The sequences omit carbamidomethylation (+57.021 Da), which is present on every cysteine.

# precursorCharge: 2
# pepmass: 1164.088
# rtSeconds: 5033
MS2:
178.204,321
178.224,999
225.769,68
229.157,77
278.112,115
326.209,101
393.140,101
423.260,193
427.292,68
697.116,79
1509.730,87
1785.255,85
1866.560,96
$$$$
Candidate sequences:
- NYDIGAALDTIQYSK[GG]HPPPL, fairly confident, 90%
Elemental formula: C105H159N27O33
Explained intensity: 25%
Cleavages seen: 5 of 19
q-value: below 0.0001
Protein's organism: Homo sapiens
Residues whose order the peaks leave open: N1-Y2, I4-H16, P19-L20
Marked peaks:
* 229.157 = y2
* 278.112 = b2
* 326.209 = y3
* 393.140 = b3
* 423.260 = y4

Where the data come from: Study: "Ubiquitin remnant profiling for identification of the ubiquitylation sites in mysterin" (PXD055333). The sample analysed here came from Homo sapiens. Experimental condition: strain: HEK293T; material: cells; genotype: mysterin RZ finger mutant (H4509A) overexpression; extract: K-ε-GG ubiquitin remnant peptide enrichment. Proteolytic enzyme: trypsin. The instrument in this experiment was Orbitrap Fusion Lumos; ions were fragmented by HCD.